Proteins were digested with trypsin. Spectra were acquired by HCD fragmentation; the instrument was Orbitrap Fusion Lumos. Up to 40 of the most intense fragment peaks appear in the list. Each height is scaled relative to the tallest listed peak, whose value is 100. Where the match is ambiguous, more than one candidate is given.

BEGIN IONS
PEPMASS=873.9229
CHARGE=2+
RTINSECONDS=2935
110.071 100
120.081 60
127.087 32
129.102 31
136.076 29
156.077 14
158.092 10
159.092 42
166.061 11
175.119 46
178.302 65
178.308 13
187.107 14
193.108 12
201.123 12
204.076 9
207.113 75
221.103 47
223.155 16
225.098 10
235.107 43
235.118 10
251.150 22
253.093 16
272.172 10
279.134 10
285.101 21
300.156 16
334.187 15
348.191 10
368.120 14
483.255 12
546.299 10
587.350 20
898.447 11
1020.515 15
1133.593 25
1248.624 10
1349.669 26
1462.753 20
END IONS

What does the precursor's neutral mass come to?
Taking the proton mass 1.00728 off the m/z and then multiplying by 2 gives 1745.831 Da.

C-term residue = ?
R = arginine.

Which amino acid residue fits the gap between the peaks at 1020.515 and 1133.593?
The gap equals 113.078 and corresponds to leucine or isoleucine (L/I), which has a residue mass of 113.084.

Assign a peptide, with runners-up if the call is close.
#1 M(+15.99)HLTDLFNGDEILGR | 99%

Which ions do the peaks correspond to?
imm H 110.071
imm F 120.081
y1-NH3 158.092
y1 175.119
b2-CH4SO 221.103
b2 285.101
b3-CH4SO 334.187
y5 587.350
y9 1020.515
y10 1133.593
y11 1248.624
y12 1349.669
y13 1462.753

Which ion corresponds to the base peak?
mz=110.071; ion=imm H; description=the immonium ion of histidine

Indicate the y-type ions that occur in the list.
y1, y5, y9, y10, y11, y12 and y13.

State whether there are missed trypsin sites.
No.

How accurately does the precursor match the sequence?
The error is -5.4 ppm, given a calculated m/z of 873.9276.